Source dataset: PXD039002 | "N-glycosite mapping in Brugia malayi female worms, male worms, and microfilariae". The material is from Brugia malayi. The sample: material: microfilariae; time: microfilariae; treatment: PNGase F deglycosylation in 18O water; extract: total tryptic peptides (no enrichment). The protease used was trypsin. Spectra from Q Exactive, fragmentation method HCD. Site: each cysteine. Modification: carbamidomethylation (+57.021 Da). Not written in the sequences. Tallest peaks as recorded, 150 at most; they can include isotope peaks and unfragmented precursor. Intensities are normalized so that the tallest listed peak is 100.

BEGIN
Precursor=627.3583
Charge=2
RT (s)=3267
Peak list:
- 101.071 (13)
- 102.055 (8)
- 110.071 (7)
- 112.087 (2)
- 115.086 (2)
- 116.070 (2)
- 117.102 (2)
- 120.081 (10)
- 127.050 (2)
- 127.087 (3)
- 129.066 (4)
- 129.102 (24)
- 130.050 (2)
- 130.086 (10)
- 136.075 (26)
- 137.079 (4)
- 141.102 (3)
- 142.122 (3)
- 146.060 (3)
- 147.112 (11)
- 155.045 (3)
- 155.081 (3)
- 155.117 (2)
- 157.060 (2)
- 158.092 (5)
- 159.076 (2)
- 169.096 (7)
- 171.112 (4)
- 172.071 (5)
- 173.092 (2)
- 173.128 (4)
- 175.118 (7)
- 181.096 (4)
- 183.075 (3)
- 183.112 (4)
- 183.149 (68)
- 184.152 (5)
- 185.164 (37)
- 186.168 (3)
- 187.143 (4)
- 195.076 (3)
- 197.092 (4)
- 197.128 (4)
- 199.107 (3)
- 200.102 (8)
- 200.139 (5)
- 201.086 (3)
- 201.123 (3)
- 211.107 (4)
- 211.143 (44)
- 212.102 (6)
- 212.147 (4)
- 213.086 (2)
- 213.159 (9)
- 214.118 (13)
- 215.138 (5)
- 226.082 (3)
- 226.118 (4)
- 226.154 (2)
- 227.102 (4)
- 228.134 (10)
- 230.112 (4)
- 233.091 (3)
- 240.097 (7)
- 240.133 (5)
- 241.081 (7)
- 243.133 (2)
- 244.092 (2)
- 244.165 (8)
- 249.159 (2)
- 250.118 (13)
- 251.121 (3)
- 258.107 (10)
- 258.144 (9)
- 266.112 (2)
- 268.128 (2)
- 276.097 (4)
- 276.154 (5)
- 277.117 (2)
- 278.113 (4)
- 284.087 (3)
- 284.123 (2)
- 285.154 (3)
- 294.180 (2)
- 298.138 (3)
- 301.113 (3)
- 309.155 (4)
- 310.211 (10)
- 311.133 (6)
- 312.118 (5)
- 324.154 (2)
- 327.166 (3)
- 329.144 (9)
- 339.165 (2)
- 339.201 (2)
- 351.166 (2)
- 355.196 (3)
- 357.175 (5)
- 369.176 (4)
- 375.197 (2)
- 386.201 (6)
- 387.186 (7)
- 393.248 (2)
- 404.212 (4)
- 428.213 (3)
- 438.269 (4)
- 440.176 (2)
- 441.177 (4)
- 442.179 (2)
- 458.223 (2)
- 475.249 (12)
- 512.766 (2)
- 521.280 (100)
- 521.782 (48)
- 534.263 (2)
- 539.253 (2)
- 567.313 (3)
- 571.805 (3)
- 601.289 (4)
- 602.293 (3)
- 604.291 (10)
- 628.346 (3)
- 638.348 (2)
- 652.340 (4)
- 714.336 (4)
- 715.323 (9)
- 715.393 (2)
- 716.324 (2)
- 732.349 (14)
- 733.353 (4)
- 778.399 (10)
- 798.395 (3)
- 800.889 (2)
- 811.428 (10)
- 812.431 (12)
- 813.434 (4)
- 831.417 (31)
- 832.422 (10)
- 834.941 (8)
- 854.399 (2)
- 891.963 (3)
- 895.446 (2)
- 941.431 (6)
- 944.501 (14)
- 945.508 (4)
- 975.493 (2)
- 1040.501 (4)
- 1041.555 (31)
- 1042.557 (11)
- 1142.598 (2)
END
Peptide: LVPLVQEAQEK
Probability correct: 99%
Alternatives: none
Formula: C56H96N14O18 | Theoretical neutral mass: 1252.7027 Da | Bonds covered: 9 of 10 | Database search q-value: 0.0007 | Taxon: Brugia malayi
Fragment assignments: 101.071 Q immonium | 102.055 E immonium | 129.102 y1-18 | 130.086 y1-17 | 147.112 y1 | 185.164 a2 | 186.168 a2+i | 213.159 b2 | 258.144 y2-18 | 276.154 y2 | 310.211 b3 | 311.133 internal QEA-18 | 329.144 internal QEA | 339.165 internal VQE-18 | 357.175 internal VQE | 386.201 y3-18 | 387.186 y3-17 | 404.212 y3 | 428.213 internal VQEA | 438.269 internal PLVQ | 458.223 y4-17 | 475.249 y4 | 512.766 y9-17(2+) | 521.280 y9(2+) | 521.782 y9(2+)+i | 567.313 internal PLVQE | 604.291 y5 | 638.348 internal PLVQEA | 714.336 y6-18 | 715.323 y6-17 | 716.324 y6-17+i | 732.349 y6 | 733.353 y6+i | 831.417 y7 | 832.422 y7+i | 944.501 y8 | 945.508 y8+i | 1041.555 y9 | 1042.557 y9+i